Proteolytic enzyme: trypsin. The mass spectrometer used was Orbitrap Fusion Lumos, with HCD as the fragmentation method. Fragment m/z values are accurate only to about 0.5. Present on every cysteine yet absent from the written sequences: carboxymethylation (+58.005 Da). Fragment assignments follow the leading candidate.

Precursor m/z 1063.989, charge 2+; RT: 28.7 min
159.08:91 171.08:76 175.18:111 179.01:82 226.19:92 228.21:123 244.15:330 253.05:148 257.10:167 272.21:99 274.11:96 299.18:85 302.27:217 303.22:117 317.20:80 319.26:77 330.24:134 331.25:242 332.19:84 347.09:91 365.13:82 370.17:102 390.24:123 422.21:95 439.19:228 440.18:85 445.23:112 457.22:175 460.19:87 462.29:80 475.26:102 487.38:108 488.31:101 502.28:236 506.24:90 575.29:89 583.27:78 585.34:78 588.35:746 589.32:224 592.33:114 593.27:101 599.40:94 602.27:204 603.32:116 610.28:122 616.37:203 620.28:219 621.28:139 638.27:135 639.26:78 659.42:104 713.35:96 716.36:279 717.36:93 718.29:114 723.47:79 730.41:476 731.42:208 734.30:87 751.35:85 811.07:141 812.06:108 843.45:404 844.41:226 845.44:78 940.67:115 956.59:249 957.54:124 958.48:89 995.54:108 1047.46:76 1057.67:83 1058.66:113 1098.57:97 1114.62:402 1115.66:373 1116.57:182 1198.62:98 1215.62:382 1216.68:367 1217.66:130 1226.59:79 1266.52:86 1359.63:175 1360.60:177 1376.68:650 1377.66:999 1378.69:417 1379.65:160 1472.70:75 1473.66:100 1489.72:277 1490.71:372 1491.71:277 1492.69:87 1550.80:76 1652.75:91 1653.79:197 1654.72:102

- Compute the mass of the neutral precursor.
  Computed: 2125.963 Da. Method: (m/z − 1.00728) × 2.

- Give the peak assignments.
  y2 +PK	244.15
y4 +NS	445.23
y5 +G	502.28
y6 +N	616.37
y7 +N	730.41
y8 +L	843.45
y9 +L	956.59
y10 +T	1057.67
y11 +G	1114.62
y12 +T	1215.62
y13 +C	1376.68
y14 +I	1489.72
y15 +Y	1652.75
b2 +SA	159.08
b3 +D	274.11
b6 +GGS	475.26
b7 +Y	638.27
b8 +I	751.35
y2-H2O	226.19
y7-NH3	713.35
y12-NH3	1198.62
y13-NH3	1359.63
y14-NH3	1472.70
b5-H2O	370.17
b6-H2O	457.22
b7-H2O	620.28
b13-H2O	1266.52
a7	610.28
a8	723.47
y3 or b4	331.25
y6-NH3 or y12-H2O(2+)	599.40
y7 iso1	731.42
y8 iso1	844.41
y9 iso1	957.54
y12 iso1	1216.68
y13-NH3 iso1	1360.60

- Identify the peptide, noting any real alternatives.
  #1 SADGGSYICTGTLLNNGNSPK | 0.99

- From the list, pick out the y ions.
  y2, y4, y5, y6, y7, y8, y9, y10, y11, y12, y13, y14 and y15.

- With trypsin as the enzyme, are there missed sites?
  No missed sites.